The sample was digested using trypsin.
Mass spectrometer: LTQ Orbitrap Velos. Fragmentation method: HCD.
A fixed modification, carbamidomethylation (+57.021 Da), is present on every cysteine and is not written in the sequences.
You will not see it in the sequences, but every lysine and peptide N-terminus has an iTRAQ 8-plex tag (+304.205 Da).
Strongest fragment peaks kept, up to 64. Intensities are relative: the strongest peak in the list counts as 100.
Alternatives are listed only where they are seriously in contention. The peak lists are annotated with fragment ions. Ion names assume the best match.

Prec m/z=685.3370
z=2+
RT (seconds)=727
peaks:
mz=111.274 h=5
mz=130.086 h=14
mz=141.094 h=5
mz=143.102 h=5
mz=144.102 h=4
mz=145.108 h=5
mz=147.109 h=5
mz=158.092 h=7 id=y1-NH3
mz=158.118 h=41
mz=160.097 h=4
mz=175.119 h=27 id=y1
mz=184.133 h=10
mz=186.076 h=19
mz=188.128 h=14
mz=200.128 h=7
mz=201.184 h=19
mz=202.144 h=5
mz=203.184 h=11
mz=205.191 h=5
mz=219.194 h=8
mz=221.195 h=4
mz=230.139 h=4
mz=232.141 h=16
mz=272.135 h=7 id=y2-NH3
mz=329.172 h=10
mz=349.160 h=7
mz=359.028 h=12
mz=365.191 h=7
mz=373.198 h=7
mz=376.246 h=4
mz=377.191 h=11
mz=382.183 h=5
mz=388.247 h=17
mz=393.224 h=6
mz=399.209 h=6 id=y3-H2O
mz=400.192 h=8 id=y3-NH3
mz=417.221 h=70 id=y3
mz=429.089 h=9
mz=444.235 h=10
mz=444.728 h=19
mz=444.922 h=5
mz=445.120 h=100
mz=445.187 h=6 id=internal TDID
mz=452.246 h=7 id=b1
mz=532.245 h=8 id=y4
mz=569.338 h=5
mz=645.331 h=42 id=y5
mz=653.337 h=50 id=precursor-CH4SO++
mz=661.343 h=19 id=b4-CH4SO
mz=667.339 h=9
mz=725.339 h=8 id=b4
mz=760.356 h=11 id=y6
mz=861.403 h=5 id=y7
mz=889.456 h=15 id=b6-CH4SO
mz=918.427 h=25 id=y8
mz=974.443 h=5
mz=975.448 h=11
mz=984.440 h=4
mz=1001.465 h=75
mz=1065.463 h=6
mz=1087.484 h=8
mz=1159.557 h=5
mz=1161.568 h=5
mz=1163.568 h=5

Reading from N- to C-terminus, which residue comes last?
R = arginine.

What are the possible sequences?
M(+15.99)GTDIDQNR 99%

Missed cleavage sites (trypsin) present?
None present.